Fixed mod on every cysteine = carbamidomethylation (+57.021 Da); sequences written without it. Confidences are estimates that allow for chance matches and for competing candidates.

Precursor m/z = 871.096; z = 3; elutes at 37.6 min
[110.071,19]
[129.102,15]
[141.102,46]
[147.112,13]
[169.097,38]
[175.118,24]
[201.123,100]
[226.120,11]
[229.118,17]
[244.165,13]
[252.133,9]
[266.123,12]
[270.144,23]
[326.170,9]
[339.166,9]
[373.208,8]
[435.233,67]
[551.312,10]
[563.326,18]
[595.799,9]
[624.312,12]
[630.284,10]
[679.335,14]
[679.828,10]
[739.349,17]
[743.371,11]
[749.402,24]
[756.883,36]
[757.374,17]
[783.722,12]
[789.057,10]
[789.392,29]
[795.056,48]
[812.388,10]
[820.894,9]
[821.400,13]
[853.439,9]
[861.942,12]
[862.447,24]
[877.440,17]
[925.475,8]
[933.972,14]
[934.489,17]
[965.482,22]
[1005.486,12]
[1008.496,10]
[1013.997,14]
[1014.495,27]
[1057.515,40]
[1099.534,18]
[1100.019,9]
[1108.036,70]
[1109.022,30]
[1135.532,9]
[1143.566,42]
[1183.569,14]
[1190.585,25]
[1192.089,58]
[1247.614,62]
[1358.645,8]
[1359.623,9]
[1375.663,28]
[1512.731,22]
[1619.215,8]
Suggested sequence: DLPATSCLLQHQGPQSEWKPYR
Conf.: 99%
Modifications: only the fixed ones; Elemental formula: C115H175N33O35S; Calculated monoisotopic mass: 2610.2649 Da; Share of listed intensity explained: 75%; Bonds covered: 17 of 21; Precursor neutral mass: 2610.266 Da; Order taken from the database: D1-L2, P14-Q15, S16-E17, P20-Y21
Peak assignments:
y1: 175.118
y3: 435.233
y4: 563.326
y5: 749.402
y7: 965.482
y9: 1190.585
y9^2: 595.799
y10: 1247.614
y10^2: 624.312
y11: 1375.663
y12: 1512.731
y13^2: 820.894
y14^2: 877.440
y15^2: 933.972
y16^2: 1013.997
y17^2: 1057.515
y18^2: 1108.036
y19^2: 1143.566
y20^2: 1192.089
y20^3: 795.056
b2: 229.118
b3: 326.170
b10: 1099.534
y11-17: 1358.645
y11-18^2: 679.335
y11-17^2: 679.828
y13-17^2: 812.388
y15-17^2: 925.475
y16-17^2: 1005.486
y20-17^2: 1183.569
a2: 201.123
int. PA-28: 141.102
int. PA: 169.097
int. PQ: 226.120
int. PAT-18: 252.133
int. QH: 266.123
int. PAT: 270.144
imm. H: 110.071
y13^2+i: 821.400
y16^2+i: 1014.495

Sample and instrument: The sample: run type: standard. Fragmentation used: HCD. No biological sample was used; the peptides were synthesised.